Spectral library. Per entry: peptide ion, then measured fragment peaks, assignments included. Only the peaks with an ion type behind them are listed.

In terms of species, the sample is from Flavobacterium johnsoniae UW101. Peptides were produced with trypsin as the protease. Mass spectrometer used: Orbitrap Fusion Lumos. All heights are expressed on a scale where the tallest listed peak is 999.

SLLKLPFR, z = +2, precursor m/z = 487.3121
```text
120.080 <186> immonium F
173.128 <999> a2
175.118 <156> y1
201.123 <523> b2
242.186 <337> int LK
314.207 <80> b3
330.713 <125> y5²⁺
387.255 <112> y6²⁺
402.214 <90> y3-NH3
419.239 <703> y3
532.323 <890> y4
555.385 <75> b5
660.418 <906> y5
773.502 <690> y6
```
Match confidence: 0.99

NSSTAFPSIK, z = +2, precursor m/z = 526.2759
```text
120.080 <965> immonium F
129.102 <416> y1-H2O
130.086 <217> y1-NH3
147.113 <487> y1
174.087 <441> a2
201.123 <174> int SI
202.082 <444> b2
271.104 <202> b3-H2O
444.282 <999> y4
461.205 <153> b5
591.351 <488> y5
662.386 <404> y6
763.437 <532> y7
850.467 <781> y8
937.490 <244> y9
```
Match confidence: 0.99

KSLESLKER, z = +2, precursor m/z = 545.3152
```text
175.118 <217> y1
199.107 <79> b2-NH3
216.134 <89> b2
329.216 <50> b3
432.255 <90> y3
481.266 <104> y8²⁺
481.769 <120> y8²⁺ 13C
536.312 <159> parent-H2O²⁺
536.805 <296> parent-NH3²⁺
632.370 <275> y5
761.414 <326> y6
874.498 <466> y7
943.513 <83> y8-H2O
944.518 <94> y8-H2O 13C
961.527 <999> y8
```
Match confidence: 0.99